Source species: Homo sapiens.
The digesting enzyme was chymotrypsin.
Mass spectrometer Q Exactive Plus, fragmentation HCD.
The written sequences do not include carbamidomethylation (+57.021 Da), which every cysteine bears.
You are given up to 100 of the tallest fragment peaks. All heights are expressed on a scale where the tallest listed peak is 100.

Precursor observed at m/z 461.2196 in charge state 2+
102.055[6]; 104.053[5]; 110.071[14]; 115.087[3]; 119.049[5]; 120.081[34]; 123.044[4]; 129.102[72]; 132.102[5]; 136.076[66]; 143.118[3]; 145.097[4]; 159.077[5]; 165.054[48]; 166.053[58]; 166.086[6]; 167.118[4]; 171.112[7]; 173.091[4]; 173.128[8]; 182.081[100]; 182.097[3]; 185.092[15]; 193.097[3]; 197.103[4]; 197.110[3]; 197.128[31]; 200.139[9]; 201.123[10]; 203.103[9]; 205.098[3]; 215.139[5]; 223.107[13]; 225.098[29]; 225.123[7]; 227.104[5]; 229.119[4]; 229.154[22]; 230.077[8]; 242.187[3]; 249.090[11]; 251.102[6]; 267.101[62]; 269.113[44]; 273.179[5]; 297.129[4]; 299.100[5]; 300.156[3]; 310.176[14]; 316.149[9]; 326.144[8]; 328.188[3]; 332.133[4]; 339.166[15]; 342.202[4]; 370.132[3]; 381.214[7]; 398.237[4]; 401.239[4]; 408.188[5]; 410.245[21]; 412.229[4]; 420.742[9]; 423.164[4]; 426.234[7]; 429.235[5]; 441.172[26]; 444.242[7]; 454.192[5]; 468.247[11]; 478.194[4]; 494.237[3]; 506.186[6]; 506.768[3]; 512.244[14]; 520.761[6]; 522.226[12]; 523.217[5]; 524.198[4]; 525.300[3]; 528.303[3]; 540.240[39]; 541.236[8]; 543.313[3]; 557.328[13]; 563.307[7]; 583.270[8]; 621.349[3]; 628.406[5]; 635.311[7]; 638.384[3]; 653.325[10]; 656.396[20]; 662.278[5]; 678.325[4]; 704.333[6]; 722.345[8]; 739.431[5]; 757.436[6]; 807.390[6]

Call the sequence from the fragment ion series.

Taking the precursor at m/z 461.2196 with its charge of 2+, we get a neutral mass of 920.425 Da.

y series, read from the C-terminus, starting from water plus a proton (19.018):
y1 182.081: +163.063 = Y
y2 310.176: +128.095 = K
y3 381.214: +71.038 = A
y4 468.247: +87.033 = S
y5 583.270: +115.023 = D
End of the y ladder to MH+: 338.16 = a stretch that the mass alone does not identify

Take a proton (1.007) as the start and read the b series from the N-terminus:
b? 225.123: +224.116 = a stretch that the mass alone does not identify
b? 339.166: +114.043 = N
b? 454.192: +115.026 = D

Result: {224.116}NDSAKY, incomplete where a mass is shown.

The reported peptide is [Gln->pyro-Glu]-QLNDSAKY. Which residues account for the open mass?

- [Gln->pyro-Glu]-QL: calculated 224.116, observed 224.116
Its calculated mass is 920.424 Da, and the precursor gives 920.425.

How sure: very strong
Identified fragments:
136.076	imm. Y
182.081	y1
197.128	a2
225.123	b2
310.176	y2
339.166	b3
381.214	y3
454.192	b4
468.247	y4
523.217	b5-18
524.198	b5-17
583.270	y5
722.345	b7-18
Looks chimeric with: SHTDVLSY (2+), giving b2 225.098, y2 269.113, b3 326.144, b4 441.172, b5 540.240, b6 653.325